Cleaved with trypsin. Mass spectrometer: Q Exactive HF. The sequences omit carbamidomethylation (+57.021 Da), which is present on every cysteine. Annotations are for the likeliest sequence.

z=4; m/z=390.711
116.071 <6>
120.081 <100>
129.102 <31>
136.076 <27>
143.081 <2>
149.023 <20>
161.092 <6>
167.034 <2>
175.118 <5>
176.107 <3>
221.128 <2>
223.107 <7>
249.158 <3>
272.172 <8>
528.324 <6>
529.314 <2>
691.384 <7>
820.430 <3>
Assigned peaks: y(1) = 175.118 | y(2) = 272.172 | y(5) = 528.324 | y(6) = 691.384 | y(7) = 820.430 | a(2) = 221.128 | immonium F = 120.081 | immonium Y = 136.076
Suggested sequence: FTSYLKEYGAKPR
Reliability: 0.90
PTMs: none; Formula: C73H110N18O20; Calculated monoisotopic mass: 1558.8144 Da; Intensity explained: 66%; Cleavages seen: 5 of 12; Measured neutral mass: 1558.815 Da; Residues the ladder does not order: F1-K6, G9-K11